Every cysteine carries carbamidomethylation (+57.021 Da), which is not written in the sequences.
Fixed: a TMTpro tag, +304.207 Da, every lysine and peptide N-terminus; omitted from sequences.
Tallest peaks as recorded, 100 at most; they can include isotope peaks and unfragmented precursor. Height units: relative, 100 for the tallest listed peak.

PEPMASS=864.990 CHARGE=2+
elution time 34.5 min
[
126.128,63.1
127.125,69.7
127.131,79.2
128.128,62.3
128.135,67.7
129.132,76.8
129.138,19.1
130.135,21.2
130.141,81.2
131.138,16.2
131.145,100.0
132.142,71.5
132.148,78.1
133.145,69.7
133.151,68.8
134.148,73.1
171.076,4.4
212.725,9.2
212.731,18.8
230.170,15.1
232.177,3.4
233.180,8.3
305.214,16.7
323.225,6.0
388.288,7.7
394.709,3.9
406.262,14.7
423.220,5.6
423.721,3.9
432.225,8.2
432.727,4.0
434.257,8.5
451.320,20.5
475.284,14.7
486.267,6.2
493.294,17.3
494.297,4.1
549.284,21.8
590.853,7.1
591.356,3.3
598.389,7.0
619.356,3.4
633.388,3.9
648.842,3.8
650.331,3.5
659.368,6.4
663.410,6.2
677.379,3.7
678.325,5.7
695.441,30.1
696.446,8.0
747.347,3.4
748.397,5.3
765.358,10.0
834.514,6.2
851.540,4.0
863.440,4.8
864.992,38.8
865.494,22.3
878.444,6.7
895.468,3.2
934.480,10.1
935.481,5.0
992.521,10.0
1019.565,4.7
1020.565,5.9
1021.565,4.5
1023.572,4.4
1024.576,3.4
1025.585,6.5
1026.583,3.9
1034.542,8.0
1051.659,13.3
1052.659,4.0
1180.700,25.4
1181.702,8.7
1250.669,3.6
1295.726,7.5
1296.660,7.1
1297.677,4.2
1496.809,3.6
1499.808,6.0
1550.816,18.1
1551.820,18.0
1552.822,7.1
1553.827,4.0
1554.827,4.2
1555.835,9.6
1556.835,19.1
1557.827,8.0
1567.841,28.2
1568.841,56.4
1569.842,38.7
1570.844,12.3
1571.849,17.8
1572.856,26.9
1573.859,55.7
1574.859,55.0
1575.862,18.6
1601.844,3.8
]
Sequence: EDESIRPFK [very high, 99%]
Chemical formula: C65[13C]14H127N15[15N]4O23
Explained intensity: 67%
Backbone bonds with an ion: 8 of 8
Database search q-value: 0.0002
Peak assignments:
126.128	tag reporter
127.125	tag reporter
127.131	tag reporter
128.128	tag reporter
128.135	tag reporter
129.132	tag reporter
129.138	tag reporter
130.135	tag reporter
130.141	tag reporter
131.138	tag reporter
131.145	tag reporter
132.142	tag reporter
132.148	tag reporter
133.145	tag reporter
133.151	tag reporter
134.148	tag reporter
305.214	whole tag
406.262	a1
434.257	b1
451.320	y1
486.267	internal ESIR
549.284	b2
590.853	y7++
591.356	y7++ isotope
598.389	y2
650.331	a3
678.325	b3
695.441	y3
696.446	y3 isotope
747.347	b4-H2O
765.358	b4
834.514	y4-NH3
851.540	y4
864.992	p++
865.494	p++ isotope
878.444	b5
1034.542	b6
1051.659	y6
1052.659	y6 isotope
1180.700	y7
1181.702	y7 isotope
1295.726	y8

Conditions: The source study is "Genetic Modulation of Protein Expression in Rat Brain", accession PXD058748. Taxon: Rattus norvegicus. Conditions of this sample: material: whole brain. Protease for the digest: trypsin. MS instrument: Orbitrap Fusion | fragmentation: HCD.